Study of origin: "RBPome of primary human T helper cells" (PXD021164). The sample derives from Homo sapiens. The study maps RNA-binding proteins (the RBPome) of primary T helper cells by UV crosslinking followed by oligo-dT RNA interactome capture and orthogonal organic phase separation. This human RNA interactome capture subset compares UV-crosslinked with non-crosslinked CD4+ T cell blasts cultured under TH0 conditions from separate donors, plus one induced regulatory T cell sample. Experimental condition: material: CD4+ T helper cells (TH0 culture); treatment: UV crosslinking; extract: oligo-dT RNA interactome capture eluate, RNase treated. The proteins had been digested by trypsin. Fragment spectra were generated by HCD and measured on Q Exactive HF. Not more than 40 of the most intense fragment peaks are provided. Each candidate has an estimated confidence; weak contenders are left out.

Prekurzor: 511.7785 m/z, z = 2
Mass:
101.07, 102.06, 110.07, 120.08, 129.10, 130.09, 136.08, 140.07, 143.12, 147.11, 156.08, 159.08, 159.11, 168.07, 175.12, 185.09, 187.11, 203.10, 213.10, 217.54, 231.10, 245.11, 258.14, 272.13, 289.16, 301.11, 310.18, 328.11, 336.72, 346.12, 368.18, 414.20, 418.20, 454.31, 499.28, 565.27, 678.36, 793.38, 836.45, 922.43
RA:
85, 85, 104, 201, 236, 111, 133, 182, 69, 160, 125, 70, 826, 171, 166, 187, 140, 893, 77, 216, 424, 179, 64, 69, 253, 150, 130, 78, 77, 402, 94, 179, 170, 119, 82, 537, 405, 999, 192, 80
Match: SVNE(cam)LIYK
Estimated probability: 35%
Alternatives: something else (65%)
Fragment matches: 129.10 y1-H2O | 130.09 y1-NH3 | 136.08 imm Y | 147.11 y1 | 159.11 a2 | 187.11 b2 | 310.18 y2 | 836.45 y6